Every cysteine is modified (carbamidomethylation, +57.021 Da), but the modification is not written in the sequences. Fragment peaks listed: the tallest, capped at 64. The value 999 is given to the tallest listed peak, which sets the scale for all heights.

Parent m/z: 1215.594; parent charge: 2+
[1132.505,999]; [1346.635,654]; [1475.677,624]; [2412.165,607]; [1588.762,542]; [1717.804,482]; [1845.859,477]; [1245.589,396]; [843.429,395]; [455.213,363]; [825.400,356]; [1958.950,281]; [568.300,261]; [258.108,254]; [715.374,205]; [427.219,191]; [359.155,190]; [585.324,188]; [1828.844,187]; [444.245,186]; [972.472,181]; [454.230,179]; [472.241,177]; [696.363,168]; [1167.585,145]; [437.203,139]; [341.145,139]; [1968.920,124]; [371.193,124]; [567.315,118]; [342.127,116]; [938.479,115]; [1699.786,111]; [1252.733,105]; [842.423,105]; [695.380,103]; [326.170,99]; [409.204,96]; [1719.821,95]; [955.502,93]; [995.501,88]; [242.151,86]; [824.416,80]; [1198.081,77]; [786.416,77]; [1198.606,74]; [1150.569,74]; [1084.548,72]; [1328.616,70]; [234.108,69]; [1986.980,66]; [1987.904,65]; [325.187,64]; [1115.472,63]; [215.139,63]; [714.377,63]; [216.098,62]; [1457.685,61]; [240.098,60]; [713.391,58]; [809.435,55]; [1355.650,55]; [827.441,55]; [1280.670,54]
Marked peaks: {"y2 +NT": 234.108, "y4 +PI": 444.245, "y6 +RD": 715.374, "y7 +A": 786.416, "y8 +G": 843.429, "y9 +E": 972.472, "y10 +C": 1132.505, "y11 +I": 1245.589, "y12 +T": 1346.635, "y13 +E": 1475.677, "y14 +L": 1588.762, "y15 +E": 1717.804, "y16 +Q": 1845.859, "y17 +L": 1958.950, "b2 +QE": 258.108, "b3 +T": 359.155, "b4 +L": 472.241, "b5 +L": 585.324, "b7 +QE": 842.423, "b8 +L": 955.502, "b9 +E": 1084.548, "y2-18": 216.098, "y4-17": 427.219, "y10-17": 1115.472, "y12-18": 1328.616, "y15-18": 1699.786, "y16-17": 1828.844, "b2-18": 240.098, "b3-18": 341.145, "b3-17": 342.127, "b4-18": 454.230, "b4-17": 455.213, "b5-18": 567.315, "b5-17": 568.300, "b6-18": 695.380, "b6-17": 696.363, "b7-18": 824.416, "b7-17": 825.400, "b8-17": 938.479, "b10-18": 1167.585, "b11-18": 1280.670, "b17-18": 1968.920, "TL internal": 215.139, "LQ internal": 242.151, "PIN internal": 325.187, "DPI internal": 326.170, "LQE internal": 371.193}
Candidate: QETLLQELETICEGARDPINT
Conf.: secure, 99%
Not ruled out: none
Chemical formula: C101H168N28O39S; Explained intensity: 85%; Protein: AMP deaminase (NEMVEDRAFT_v1g188407, A7SD62); Residues: 569-589; Measured neutral mass: 2429.173 Da; Stretches of unproven order: Q1-E2, R16-D17, P18-I19, N20-T21

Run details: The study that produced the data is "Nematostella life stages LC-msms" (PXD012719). The sample was sourced from Nematostella vectensis. Enzyme used for proteolysis: trypsin. Measured on Q Exactive. Multiply charged fragments may be listed at their singly charged m/z, since the data were charge-deconvoluted.